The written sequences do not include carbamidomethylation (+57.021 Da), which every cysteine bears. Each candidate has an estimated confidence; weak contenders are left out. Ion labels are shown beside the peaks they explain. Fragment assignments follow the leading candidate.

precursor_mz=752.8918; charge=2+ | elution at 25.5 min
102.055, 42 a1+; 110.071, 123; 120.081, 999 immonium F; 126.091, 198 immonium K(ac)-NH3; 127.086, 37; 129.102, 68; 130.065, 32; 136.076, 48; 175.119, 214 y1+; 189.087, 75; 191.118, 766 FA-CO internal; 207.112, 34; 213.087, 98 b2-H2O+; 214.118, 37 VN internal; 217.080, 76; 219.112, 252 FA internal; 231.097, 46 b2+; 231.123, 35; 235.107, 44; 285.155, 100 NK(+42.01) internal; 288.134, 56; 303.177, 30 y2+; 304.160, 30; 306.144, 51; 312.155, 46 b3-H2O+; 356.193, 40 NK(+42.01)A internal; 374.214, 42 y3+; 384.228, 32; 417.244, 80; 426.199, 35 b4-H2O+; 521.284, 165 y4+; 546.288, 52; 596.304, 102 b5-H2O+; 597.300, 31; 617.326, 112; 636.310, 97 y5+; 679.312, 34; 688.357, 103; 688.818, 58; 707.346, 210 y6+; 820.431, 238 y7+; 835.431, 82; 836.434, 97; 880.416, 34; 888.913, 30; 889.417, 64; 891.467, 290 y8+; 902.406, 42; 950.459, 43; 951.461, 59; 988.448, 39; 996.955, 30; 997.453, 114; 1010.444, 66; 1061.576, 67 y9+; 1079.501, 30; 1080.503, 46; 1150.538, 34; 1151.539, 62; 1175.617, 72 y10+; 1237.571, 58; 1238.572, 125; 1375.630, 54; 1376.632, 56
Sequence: ETVNK(+42.01)ALADFAQR [secure, 99%]
Modified residues: acetylation on K5; Molecular formula: C65H105N19O22; Mass error: +0.6 ppm; Matched intensity: 64%; Backbone bonds with an ion: 11 of 12; Observed mass: 1503.769 Da; Residues the ladder does not order: E1-T2

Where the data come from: Species sampled: Streptomyces coelicolor. The sample: strain: M145; material: mycelium cells; medium: TSB with 50 mM glucose; time: log phase, 2 days. Protease used: trypsin. Spectra from Q Exactive HF-X, fragmentation method HCD.